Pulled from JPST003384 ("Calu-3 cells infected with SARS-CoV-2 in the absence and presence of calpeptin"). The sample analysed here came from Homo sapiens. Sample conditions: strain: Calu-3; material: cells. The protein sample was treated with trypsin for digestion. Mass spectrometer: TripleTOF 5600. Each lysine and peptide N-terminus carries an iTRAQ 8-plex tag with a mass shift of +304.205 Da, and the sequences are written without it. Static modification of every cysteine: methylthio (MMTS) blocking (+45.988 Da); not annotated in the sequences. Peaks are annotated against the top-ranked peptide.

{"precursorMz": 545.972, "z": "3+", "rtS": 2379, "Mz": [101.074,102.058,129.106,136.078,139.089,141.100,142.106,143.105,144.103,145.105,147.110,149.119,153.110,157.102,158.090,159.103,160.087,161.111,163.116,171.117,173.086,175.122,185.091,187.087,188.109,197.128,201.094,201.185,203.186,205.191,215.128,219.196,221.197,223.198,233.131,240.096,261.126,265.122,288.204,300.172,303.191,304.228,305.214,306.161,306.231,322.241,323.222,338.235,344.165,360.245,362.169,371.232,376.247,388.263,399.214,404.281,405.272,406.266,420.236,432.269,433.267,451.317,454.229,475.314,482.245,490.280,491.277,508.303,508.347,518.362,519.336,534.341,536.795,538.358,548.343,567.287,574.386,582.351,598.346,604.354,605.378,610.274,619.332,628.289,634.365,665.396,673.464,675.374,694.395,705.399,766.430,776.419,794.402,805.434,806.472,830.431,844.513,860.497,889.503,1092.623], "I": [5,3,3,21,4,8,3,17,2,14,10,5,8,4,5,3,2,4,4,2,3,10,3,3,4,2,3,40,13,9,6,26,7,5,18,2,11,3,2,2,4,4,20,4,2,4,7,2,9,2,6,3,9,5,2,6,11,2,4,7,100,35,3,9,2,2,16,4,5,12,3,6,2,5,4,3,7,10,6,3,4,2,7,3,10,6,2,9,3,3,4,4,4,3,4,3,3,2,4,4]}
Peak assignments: 451.317 [y1 +K], 582.351 [y2 +M], 830.431 [y4 +TM(ox)], 433.267 [b1 +Q], 806.472 [b4 +IPY], 889.503 [b5-H2O], 405.272 [a1], 518.362 [a2], 362.169 [PYT internal], 136.078 [imm Y]
Best match: QIPYTM(ox)MK (0.50); else QIPYTMM(ox)K (0.40)
Species: Homo sapiens; Observed mass: 1634.894 Da